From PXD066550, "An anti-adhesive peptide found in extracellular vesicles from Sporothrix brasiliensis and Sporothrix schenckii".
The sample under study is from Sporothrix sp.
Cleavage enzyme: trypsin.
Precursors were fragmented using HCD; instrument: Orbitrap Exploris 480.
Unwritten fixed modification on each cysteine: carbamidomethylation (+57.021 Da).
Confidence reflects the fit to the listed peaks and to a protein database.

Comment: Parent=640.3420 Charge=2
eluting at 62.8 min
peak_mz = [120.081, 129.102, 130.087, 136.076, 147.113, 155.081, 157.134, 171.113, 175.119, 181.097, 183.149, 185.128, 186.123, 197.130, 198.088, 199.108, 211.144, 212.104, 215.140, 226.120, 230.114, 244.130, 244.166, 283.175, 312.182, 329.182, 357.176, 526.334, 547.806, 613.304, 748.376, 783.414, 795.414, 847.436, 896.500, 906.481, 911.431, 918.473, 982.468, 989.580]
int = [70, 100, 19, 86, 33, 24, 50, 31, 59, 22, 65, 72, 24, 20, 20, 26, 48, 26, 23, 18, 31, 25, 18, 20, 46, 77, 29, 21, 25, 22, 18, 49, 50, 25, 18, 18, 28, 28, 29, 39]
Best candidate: IALAYEM[Oxidation]LSPR
Confidence in the match: firm
Mods: oxidation on M7
Elemental formula: C57H94N14O17S
Calculated monoisotopic mass: 1278.6642 Da
Precursor error: +4.1 ppm
Bond coverage: 4 of 10
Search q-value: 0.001
Observed mass: 1278.669 Da
Matched peaks:
m/z 175.119: y1 +R
m/z 911.431: y7
m/z 982.468: y8 +A
m/z 185.128: b2 +IA
m/z 847.436: y7-CH4SO
m/z 918.473: y8-CH4SO
m/z 157.134: a2
m/z 136.076: imm(Y)